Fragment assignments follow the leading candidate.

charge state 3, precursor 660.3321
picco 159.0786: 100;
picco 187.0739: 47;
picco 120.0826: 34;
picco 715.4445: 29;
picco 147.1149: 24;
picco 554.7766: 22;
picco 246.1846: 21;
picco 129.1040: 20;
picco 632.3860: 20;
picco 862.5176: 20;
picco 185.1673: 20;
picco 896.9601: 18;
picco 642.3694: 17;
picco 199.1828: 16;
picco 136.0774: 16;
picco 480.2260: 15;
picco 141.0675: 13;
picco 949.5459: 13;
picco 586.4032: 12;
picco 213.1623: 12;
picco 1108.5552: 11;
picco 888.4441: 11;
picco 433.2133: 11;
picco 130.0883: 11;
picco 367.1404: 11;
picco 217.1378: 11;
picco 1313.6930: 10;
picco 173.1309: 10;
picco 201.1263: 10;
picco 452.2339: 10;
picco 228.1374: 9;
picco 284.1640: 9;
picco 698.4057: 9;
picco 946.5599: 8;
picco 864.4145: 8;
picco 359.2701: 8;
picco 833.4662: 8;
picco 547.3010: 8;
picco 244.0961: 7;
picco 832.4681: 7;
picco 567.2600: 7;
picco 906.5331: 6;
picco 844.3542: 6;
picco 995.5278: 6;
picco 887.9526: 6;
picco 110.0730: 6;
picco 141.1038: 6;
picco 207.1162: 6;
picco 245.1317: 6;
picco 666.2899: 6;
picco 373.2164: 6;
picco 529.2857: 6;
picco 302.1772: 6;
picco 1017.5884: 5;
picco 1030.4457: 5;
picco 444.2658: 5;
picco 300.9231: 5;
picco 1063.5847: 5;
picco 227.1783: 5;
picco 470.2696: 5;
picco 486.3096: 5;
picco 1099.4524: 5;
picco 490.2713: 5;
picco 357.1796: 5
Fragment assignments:
y1 +K	147.1149
y2 +V	246.1846
y3 +I	359.2701
y5 +NL	586.4032
y6 +E	715.4445
y7 +F	862.5176
y8 +S	949.5459
y9 +N	1063.5847
y11 +SY	1313.6930
y16++	896.9601
b2 +DA	187.0739
b3 +G	244.0961
b7	666.2899
b10 +SYN	1030.4457
y1-H2O	129.1040
y1-NH3	130.0883
y16-H2O++	887.9526
y16-NH3++	888.4441
b11-H2O	1099.4524
a2	159.0786
IS-CO internal	173.1309
IV-CO internal	185.1673
LI-CO internal	199.1828
IS internal	201.1263
IV internal	213.1623
LI internal	227.1783
NL internal	228.1374
ENL internal	357.1796
GN[+0.9840]GH internal	367.1404
ENLI internal	470.2696
immonium H	110.0730
immonium F	120.0826
immonium Y	136.0774
Putative peptide: DAGN[+0.9840]GHISYNSFENLIVK (95%)
Elemental formula: C87H131N23O30; Calculated monoisotopic mass: 1977.9432 Da; Mass error: +15.8 ppm; Share of listed intensity explained: 66%; Measured neutral mass: 1977.974 Da; Residues whose order the peaks leave open: D1-A2, N4-I7, S8-Y9, N14-L15

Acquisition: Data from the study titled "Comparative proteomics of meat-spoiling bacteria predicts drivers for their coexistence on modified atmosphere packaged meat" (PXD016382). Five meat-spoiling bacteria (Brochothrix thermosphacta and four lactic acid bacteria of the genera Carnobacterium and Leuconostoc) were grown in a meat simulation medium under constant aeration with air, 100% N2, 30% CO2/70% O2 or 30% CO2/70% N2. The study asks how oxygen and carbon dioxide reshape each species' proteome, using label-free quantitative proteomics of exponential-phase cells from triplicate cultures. Conditions of this sample: material: bacterial cells; medium: meat simulation medium; time: exponential growth phase. Proteins were digested with trypsin. Data were collected with HCD fragmentation on Q Exactive HF-X.